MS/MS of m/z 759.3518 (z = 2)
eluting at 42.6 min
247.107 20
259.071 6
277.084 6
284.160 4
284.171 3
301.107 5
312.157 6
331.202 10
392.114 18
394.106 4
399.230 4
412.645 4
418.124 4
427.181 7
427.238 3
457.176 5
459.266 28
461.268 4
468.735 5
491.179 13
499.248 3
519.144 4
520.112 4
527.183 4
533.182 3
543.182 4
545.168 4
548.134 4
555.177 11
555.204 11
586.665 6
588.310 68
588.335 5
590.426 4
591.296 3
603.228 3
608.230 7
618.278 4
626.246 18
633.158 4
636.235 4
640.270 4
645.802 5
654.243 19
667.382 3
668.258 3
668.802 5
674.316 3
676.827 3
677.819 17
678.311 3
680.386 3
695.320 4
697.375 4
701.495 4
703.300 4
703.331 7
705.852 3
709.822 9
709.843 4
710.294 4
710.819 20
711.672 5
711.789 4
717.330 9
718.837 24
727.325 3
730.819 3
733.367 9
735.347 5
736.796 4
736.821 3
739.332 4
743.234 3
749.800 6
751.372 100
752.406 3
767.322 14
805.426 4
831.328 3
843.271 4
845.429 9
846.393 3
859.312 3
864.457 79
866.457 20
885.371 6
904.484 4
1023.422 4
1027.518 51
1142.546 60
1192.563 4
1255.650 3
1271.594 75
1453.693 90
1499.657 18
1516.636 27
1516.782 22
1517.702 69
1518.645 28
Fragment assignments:
* 751.372 = y6
* 864.457 = y7
* 1271.594 = y10
* 588.310 = y5
* 1142.546 = y9
* 1027.518 = y8
* 459.266 = y4
* 247.107 = b2
* 654.243 = b5
* 626.246 = a5
* 392.114 = M[Oxidation]ED internal
* 677.819 = y11-CH4SO++
* 767.322 = b6
* 491.179 = b4
* 555.177 = M[Oxidation]EDY internal
* 733.367 = y6-H2O
* 709.822 = y11++
* 703.331 = b6-CH4SO
* 427.181 = b4-CH4SO
* 277.084 = M[Oxidation]E internal
* 312.157 = b3-CH4SO
* 636.235 = b5-H2O
* 739.332 = a6
Assignment: VM[Oxidation]EDYLYEQGVR
Confidence in the match: very strong, 99%
PTMs: oxidation on M2
Chemical formula: C66H100N16O23S
Calculated mass: 1516.6868 Da
Precursor mass error: +1.5 ppm
Matched intensity: 51%
Backbone bonds with an ion: 8 of 11
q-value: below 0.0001

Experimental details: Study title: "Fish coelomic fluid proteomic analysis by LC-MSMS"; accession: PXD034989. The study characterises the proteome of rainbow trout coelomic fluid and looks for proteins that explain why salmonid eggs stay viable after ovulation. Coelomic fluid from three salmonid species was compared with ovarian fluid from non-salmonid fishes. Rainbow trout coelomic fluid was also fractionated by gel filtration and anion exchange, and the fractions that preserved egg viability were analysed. Proteolysis was carried out with trypsin. Source instrument: timsTOF Pro.